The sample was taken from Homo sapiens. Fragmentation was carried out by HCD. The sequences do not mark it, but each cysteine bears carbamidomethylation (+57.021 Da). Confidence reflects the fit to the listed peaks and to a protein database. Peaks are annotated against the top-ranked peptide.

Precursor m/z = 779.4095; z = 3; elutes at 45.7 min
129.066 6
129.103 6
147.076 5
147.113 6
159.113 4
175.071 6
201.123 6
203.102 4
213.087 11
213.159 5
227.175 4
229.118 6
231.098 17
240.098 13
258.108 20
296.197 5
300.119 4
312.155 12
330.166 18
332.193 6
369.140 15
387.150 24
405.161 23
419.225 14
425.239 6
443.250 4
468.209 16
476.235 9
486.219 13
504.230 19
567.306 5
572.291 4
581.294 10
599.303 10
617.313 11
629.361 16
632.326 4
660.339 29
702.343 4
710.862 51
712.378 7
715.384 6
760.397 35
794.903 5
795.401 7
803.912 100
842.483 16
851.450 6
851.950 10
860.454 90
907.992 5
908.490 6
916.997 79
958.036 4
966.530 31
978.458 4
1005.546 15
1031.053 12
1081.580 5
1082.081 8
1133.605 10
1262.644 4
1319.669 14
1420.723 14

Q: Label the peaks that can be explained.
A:
129.103  y1-H2O
147.076  a2
147.113  y1
175.071  b2
201.123  int. LS
203.102  int. TE-CO
213.087  int. TE-H2O
213.159  int. VL
227.175  int. LL
229.118  int. EV
231.098  int. TE
258.108  b3-H2O
312.155  int. TEV-H2O
330.166  int. TEV
332.193  y3
387.150  b4-H2O
405.161  b4
419.225  y4
443.250  int. TEVL
476.235  a5
486.219  b5-H2O
504.230  b5
567.306  y10^2+
599.303  b6-H2O
617.313  b6
629.361  y6
660.339  y12^2+
702.343  y13-NH3^2+
710.862  y13^2+
760.397  y14^2+
794.903  y15-H2O^2+
795.401  y15-NH3^2+
803.912  y15^2+
842.483  y8
851.450  y16-H2O^2+
851.950  y16-H2O^2+ iso1
860.454  y16^2+
907.992  y17-H2O^2+
908.490  y17-NH3^2+
916.997  y17^2+
966.530  y18^2+
1005.546  y9
1031.053  y19^2+
1081.580  y20^2+
1082.081  y20^2+ iso1
1133.605  y10
1262.644  y11
1319.669  y12
1420.723  y13

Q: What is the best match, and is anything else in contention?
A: SSTEVLLSVTGEQYGRPISGQK
Assignment confidence: 99%